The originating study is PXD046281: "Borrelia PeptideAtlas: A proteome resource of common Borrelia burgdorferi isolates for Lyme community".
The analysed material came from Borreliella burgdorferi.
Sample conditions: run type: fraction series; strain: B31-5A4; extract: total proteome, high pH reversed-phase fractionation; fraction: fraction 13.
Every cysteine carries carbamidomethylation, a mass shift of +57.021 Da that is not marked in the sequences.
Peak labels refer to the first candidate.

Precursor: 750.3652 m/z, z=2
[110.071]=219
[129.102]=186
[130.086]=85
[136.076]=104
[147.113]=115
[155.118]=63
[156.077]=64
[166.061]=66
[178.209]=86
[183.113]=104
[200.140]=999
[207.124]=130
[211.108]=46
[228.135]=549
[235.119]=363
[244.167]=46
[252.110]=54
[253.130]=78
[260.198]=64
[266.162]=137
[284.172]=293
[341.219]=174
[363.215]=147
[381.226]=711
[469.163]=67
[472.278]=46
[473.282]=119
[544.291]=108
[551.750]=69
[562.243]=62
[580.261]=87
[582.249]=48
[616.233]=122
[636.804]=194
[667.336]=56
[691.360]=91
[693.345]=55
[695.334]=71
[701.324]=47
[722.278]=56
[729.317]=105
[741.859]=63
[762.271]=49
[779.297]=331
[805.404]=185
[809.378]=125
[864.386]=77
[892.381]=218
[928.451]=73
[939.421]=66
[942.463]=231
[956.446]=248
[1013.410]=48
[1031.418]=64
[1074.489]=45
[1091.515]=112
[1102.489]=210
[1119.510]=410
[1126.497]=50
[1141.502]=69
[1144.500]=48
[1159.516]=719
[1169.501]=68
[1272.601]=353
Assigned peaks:
- 147.11: y1
- 284.17: y2
- 381.23: y3
- 544.29: y4
- 691.36: y5
- 805.40: y6
- 942.46: y7
- 1102.49: y8
- 551.75: y8 2+
- 1159.52: y9
- 580.26: y9 2+
- 1272.60: y10
- 636.80: y10 2+
- 693.35: y11 2+
- 228.14: b2
- 341.22: b3
- 695.33: b6
- 809.38: b7
- 956.45: b8
- 1119.51: b9
- 129.10: y1-H2O
- 130.09: y1-NH3
- 266.16: y2-H2O
- 363.22: y3-H2O
- 211.11: b2-NH3
- 939.42: b8-NH3
- 200.14: a2
- 667.34: a6
- 928.45: a8
- 1091.52: a9
- 741.86: precursor-NH3 2+
- 207.12: internal PH-CO
- 235.12: internal PH
- 252.11: internal HN
- 469.16: internal GCHN
- 562.24: internal HNFY
- 110.07: Imm-H
- 136.08: Imm-Y
Putative IDs:
1) NLLGCHNFYPHK, firm, 99%
Molecular formula: C68H98N20O17S; Error: +1.3 ppm; Share of listed intensity explained: 79%; Bond coverage: 11 of 11; Neutral mass: 1498.716 Da; Stretches of unproven order: none